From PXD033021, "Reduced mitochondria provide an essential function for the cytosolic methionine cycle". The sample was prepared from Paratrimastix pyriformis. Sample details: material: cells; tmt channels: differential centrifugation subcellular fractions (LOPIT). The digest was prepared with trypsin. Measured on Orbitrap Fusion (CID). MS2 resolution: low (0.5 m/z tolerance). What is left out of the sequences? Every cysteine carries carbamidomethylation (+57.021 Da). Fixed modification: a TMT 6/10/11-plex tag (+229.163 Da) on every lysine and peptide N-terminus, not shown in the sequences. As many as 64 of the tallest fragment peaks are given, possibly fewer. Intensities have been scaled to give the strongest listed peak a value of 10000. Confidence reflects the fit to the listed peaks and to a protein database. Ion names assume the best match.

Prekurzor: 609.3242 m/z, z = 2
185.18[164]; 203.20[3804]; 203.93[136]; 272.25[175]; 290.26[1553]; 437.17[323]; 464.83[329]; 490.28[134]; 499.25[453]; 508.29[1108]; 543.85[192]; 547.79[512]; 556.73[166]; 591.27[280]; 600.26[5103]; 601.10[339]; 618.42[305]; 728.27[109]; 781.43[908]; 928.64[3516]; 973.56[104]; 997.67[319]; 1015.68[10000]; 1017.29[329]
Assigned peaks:
y2+ 203.20
y3+ 290.26
y4+ 437.17
b3+ 618.42
b4+ 781.43
b5+ 928.64
b6-H2O+ 997.67
b6+ 1015.68
Candidate: LFQYFSPS
Confidence: near certain, 99%
Modified residues: only the fixed ones
Formula: C57[13C]4H85N10[15N]O15
Calculated monoisotopic mass: 1216.6331 Da
Precursor mass error: +0.6 ppm
Intensity explained: 68%
Backbone bonds with an ion: 4 of 7
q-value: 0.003
Protein's organism: Paratrimastix pyriformis
Neutral mass: 1216.634 Da
Residues whose order the peaks leave open: L1-Q3, P7-S8